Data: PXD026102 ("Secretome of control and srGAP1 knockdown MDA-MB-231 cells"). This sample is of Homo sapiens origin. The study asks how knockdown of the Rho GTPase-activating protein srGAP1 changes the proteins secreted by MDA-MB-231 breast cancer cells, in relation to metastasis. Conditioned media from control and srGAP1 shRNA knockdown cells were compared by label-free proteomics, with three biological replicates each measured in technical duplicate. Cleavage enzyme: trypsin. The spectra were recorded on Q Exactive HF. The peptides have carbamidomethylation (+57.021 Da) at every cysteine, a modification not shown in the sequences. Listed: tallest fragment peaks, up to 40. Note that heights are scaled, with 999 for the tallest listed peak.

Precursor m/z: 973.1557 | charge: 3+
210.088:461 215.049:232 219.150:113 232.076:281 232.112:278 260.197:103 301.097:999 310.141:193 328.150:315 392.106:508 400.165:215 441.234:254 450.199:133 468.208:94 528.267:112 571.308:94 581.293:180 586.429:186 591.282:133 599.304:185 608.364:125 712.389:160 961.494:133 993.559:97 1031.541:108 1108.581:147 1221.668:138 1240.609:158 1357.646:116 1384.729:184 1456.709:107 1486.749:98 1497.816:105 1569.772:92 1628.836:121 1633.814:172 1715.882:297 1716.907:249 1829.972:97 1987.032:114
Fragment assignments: y2+ = 260.197, y5+ = 586.429, y8+ = 993.559, y9+ = 1108.581, y10+ = 1221.668, y11+ = 1384.729, y12+ = 1497.816, y13+ = 1628.836, y14+ = 1715.882, y17+ = 1987.032, b2+ = 232.076, b3+ = 392.106, internal PTE-H2O = 310.141, internal PTE = 328.150, internal PTEL = 441.234, internal PTELS = 528.267, internal PTELSA = 599.304
Possible sequences:
#1 ACCVPTELSAISMLYLDEYDKVVLK | 0.99
Molecular formula: C129H209N29O41S3
Monoisotopic mass: 2916.4323 Da
Bonds covered: 12 of 24
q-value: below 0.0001
Source protein: Bone morphogenetic protein 4 (BMP4, P12644)
Taxon: Homo sapiens
Measured neutral mass: 2916.445 Da